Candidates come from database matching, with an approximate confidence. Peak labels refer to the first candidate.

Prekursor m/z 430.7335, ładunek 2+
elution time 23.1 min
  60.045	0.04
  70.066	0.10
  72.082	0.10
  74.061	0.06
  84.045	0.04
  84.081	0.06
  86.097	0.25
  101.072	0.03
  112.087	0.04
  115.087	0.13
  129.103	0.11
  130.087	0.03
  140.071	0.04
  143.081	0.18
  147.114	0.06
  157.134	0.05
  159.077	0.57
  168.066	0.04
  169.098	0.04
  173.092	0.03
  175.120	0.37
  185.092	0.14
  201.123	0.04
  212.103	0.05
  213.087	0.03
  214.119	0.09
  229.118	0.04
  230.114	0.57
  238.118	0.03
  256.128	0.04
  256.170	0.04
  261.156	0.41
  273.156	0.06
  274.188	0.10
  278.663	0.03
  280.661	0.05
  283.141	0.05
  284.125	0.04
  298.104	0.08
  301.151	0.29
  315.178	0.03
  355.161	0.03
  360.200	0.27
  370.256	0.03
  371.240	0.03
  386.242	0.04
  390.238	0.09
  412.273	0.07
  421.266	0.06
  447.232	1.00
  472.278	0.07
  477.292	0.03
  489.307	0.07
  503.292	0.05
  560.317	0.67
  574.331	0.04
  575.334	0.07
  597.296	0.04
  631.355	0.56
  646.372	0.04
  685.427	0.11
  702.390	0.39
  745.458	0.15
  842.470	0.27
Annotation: 175.120 [y1 +R]; 360.200 [y4 +GAG]; 447.232 [y5 +S]; 560.317 [y6 +I]; 280.661 [y6²⁺]; 631.355 [y7 +A]; 702.390 [y8 +A]; 159.077 [b2 +SA]; 230.114 [b3 +A]; 301.151 [b4 +A]; 212.103 [b3-H2O]; 283.141 [b4-H2O]; 60.045 [a1]; 273.156 [a4]; 115.087 [internal-AA-CO]; 143.081 [internal-AA]; 201.123 [internal-IS]; 214.119 [internal-AAA]; 86.097 [imm(L/I)]; 112.087 [imm(R-NH3)]
Matches:
1) SAAAISGAGR | 99%
Monoisotopic mass: 859.4512 Da
Error: +1.5 ppm
Explained intensity: 65%
Bonds covered: 6 of 9
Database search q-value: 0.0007
Organism: Homo sapiens
Neutral mass: 859.452 Da

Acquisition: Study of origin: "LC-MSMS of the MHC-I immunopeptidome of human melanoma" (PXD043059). The sample under study is from Homo sapiens. The samples were not digested with a protease. MS used: orbitrap.